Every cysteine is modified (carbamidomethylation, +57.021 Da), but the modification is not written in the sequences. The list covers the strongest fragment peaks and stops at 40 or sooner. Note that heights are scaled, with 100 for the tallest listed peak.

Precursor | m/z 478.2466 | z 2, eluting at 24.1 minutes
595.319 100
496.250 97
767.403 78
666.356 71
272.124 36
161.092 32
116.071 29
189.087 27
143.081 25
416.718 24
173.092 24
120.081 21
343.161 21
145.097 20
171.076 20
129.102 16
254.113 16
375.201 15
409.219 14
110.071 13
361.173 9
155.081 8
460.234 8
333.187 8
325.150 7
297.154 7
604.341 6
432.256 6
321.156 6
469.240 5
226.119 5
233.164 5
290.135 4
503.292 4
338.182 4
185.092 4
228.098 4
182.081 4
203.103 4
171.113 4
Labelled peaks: 145.097 int(TA-CO) | 155.081 int(TA-H2O) | 161.092 a2 | 171.076 b2-H2O | 171.113 int(AV) | 173.092 int(TA) | 182.081 y1 | 185.092 int(TT-H2O) | 189.087 b2 | 203.103 int(TT) | 272.124 b3-H2O | 290.135 b3 | 321.156 y2-NH3 | 338.182 y2 | 343.161 b4-H2O | 361.173 b4 | 375.201 y7-H2O²⁺ | 409.219 y3 | 469.240 parent-H2O²⁺ | 496.250 y4 | 595.319 y5 | 666.356 y6 | 767.403 y7
Candidate peptides:
#1 STTAVSARY (99%)
Molecular formula: C40H66N12O15 | Precursor mass error: +1.7 ppm | Matched intensity: 75% | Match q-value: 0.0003

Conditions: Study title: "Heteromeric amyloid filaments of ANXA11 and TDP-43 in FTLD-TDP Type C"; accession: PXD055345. Biological source: Homo sapiens. Experimental condition: material: prefrontal cortex, sarkosyl-insoluble filament extract; clinical group: FTLD-TDP type C; extract: sarkosyl-insoluble, chymotrypsin digest; fraction: 1. Proteolytic enzyme: chymotrypsin. These are HCD spectra acquired on Q Exactive Plus.